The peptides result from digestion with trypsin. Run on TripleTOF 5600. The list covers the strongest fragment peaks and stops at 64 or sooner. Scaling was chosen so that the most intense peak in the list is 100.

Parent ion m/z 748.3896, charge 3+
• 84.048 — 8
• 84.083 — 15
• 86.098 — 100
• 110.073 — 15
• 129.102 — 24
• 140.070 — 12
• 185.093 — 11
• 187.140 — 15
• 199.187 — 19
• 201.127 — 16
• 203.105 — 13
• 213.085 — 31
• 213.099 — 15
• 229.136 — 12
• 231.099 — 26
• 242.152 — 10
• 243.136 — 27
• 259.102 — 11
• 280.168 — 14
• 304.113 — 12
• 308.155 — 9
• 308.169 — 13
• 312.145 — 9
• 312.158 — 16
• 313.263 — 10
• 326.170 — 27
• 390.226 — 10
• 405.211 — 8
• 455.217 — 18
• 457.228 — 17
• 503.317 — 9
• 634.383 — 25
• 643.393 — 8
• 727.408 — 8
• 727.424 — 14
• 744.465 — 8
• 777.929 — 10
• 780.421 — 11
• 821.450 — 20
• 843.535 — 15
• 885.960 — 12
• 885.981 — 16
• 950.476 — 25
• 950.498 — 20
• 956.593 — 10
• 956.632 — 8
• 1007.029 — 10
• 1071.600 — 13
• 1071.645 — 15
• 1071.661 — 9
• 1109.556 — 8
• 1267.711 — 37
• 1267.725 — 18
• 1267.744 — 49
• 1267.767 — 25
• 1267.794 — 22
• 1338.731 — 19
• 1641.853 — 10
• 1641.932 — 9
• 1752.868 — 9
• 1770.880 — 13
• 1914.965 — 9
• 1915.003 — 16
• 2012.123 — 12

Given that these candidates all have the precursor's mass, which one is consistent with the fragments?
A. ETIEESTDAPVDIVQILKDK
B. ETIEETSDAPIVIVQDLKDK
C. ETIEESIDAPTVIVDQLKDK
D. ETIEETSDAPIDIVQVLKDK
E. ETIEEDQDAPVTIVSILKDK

A, namely ETIEESTDAPVDIVQILKDK.

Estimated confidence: secure
Interpreted peaks:
86.098,Imm-L/I
129.102,y1-H2O
203.105,a2
213.085,b2-H2O
231.099,b2
304.113,internal STD
312.158,internal PVD
326.170,b3-H2O
455.217,b4-H2O
503.317,y4
634.383,y11 2+
727.424,y13 2+
744.465,y6
777.929,y14 2+
821.450,y15 2+
843.535,y7
885.981,y16 2+
950.498,y17 2+
956.632,y8
1007.029,y18 2+
1071.645,y9
1267.767,y11
1641.932,y15